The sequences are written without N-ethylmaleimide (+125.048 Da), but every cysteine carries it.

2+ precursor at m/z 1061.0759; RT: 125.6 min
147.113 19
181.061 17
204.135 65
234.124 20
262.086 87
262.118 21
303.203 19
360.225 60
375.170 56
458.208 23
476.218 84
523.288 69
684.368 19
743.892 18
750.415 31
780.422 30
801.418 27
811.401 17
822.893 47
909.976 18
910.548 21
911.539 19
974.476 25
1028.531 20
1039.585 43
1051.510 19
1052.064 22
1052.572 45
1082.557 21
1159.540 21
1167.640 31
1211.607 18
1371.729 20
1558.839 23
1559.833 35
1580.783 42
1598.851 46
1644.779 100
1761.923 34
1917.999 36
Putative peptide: VIRGEELLEQGFGGIYGVGK
Certainty: 99%
Alternative assignments: none
PTMs: none; Molecular formula: C96H153N25O29; Calculated monoisotopic mass: 2120.1266 Da; Matched intensity: 48%; Bonds covered: 10 of 19; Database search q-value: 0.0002; Taxon: Drosophila melanogaster; Precursor neutral mass: 2120.137 Da
Peak assignments:
147.113 19 y1+
181.061 17 ?
204.135 65 y2+
234.124 20 ?
262.086 87 ?
262.118 21 GFG internal
303.203 19 y3+
360.225 60 y4+
375.170 56 ?
458.208 23 ?
476.218 84 ?
523.288 69 y5+
684.368 19 b6+
743.892 18 ?
750.415 31 y8+
780.422 30 b7-NH3+
801.418 27 ?
811.401 17 ?
822.893 47 ?
909.976 18 b17++
910.548 21 ?
911.539 19 ?
974.476 25 ?
1028.531 20 ?
1039.585 43 b9+
1051.510 19 ?
1052.064 22 parent-H2O++
1052.572 45 parent-H2O++ isotope
1082.557 21 y11+
1159.540 21 ?
1167.640 31 b10+
1211.607 18 y12+
1371.729 20 b12+
1558.839 23 ?
1559.833 35 ?
1580.783 42 ?
1598.851 46 b15+
1644.779 100 ?
1761.923 34 b16+
1917.999 36 b18+

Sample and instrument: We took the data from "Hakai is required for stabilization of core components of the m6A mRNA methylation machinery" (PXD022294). Species: Drosophila melanogaster. Recorded for this sample: strain: S2R+; material: cells; silac mix: Hakai knockdown (heavy) vs lacZ control knockdown (light), forward. The digesting enzyme was trypsin. Instrument and fragmentation method: Q Exactive Plus, HCD.